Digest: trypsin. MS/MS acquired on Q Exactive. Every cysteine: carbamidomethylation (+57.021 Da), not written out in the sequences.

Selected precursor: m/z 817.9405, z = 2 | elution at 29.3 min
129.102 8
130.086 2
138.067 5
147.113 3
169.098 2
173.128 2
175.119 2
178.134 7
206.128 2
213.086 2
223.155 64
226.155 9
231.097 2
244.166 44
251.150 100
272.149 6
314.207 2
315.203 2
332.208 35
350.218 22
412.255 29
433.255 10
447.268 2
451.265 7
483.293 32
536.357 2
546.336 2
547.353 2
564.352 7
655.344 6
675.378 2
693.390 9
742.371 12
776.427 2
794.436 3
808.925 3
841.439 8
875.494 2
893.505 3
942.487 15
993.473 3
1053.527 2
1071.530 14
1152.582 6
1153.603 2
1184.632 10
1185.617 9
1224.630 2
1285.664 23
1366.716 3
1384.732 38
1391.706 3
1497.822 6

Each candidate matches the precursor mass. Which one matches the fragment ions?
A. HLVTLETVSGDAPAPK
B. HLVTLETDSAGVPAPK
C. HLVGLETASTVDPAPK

Final answer: A, HLVTLETVSGDAPAPK. b and y ions that find a matching peak: 23 for A, 18 for B and 10 for C.

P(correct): 0.99
What each peak is: 147.11 = y1, 244.17 = y2, 315.20 = y3, 412.26 = y4, 483.29 = y5, 655.34 = y7, 742.37 = y8, 841.44 = y9, 942.49 = y10, 1071.53 = y11, 1184.63 = y12, 1285.66 = y13, 1384.73 = y14, 1497.82 = y15, 251.15 = b2, 350.22 = b3, 451.27 = b4, 564.35 = b5, 693.39 = b6, 794.44 = b7, 893.51 = b8, 1152.58 = b11, 1391.71 = b14, 129.10 = y1-H2O, 130.09 = y1-NH3, 226.16 = y2-H2O, 1053.53 = y11-H2O, 1366.72 = y14-H2O, 332.21 = b3-H2O, 433.26 = b4-H2O, 546.34 = b5-H2O, 675.38 = b6-H2O, 776.43 = b7-H2O, 875.49 = b8-H2O, 223.16 = a2, 536.36 = a5, 808.93 = p-H2O^2+, 169.10 = internal-AP, 213.09 = internal-ET-H2O, 231.10 = internal-ET, 314.21 = internal-LVT